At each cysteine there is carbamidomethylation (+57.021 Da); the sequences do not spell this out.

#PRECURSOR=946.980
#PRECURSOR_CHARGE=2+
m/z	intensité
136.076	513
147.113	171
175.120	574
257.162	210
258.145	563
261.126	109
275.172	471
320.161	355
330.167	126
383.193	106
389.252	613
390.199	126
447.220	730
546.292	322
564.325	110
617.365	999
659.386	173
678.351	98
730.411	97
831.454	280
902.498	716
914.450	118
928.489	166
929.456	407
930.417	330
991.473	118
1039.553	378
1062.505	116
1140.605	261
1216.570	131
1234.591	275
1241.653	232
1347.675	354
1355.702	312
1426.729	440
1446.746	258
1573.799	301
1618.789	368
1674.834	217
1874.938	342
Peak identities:
147.11: y1 +K
275.17: y2 +Q
390.20: y3 +D
447.22: y4 +G
546.29: y5 +V
730.41: y7 +AL
831.45: y8 +T
902.50: y9 +A
1039.55: y10 +H
1140.61: y11 +T
1241.65: y12 +T
1355.70: y13 +N
678.35: y13(2+)
1426.73: y14 +A
1573.80: y15 +F
320.16: b3 +VGY
991.47: b9
1062.51: b10 +A
1234.59: b12 +TA
1347.68: b13 +L
1446.75: b14 +V
1618.79: b16 +GD
257.16: y2-H2O
258.15: y2-NH3
1216.57: b12-H2O
136.08: imm(Y)
Putative peptide: VGYFANTTHATALVGDQK
Posterior probability: 99%
Modifications: none
Elemental formula: C84H129N23O27
Monoisotopic mass: 1891.9428 Da
Explained intensity: 65%
Cleavages seen: 15 of 17
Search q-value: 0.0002
Protein: Aliphatic sulfonates-binding protein (ssuA3, A0ABY3YWW1)
Position in protein: 55-72
Organism: Streptomyces rimosus
Order not shown by the fragments: V1-Y3

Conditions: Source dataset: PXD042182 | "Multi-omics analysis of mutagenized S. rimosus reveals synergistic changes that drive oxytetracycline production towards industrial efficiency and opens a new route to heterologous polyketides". The sample comes from Streptomyces rimosus subsp. rimosus. The digesting enzyme was trypsin. Instrument: Q Exactive HF. Processing: isotope clusters collapsed and converted to charge 1; other peaks left as measured.